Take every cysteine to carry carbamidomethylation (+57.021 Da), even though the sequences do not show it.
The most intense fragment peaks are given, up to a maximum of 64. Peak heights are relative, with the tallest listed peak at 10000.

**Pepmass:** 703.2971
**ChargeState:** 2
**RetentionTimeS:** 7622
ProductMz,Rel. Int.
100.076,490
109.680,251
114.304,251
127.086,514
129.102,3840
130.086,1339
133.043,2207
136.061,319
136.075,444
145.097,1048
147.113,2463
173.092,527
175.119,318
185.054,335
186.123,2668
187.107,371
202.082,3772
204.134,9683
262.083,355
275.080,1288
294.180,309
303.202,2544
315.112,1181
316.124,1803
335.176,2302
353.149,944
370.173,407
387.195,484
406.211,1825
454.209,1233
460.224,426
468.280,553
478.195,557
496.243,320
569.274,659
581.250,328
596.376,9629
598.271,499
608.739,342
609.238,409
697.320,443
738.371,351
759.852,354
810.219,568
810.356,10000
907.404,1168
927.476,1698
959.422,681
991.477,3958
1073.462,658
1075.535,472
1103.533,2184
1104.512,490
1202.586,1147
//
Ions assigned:
147.113 y1
204.134 y2
335.176 y3
406.211 y4
569.274 y5
697.320 y6
959.422 y8
1073.462 y9
173.092 b2
129.102 y1-H2O
130.086 y1-NH3
186.123 y2-H2O
187.107 y2-NH3
608.739 y10-NH3²⁺
315.112 b3-H2O
145.097 a2
478.195 int(DQYA)
133.043 imm C(cam)
136.075 imm Y
609.238 y10-NH3²⁺ iso1
Matches: {"ATCNFDQYAMGK": "high"}
Mods: only the fixed ones
Calculated monoisotopic mass: 1404.5802 Da
Precursor error: -0.4 ppm
Share of listed intensity explained: 40%
Precursor neutral mass: 1404.580 Da

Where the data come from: Biological source: Trichoplax sp. H2. Sample conditions: material: whole animals. The peptides result from digestion with trypsin. Fragment spectra were generated by HCD and measured on Q Exactive.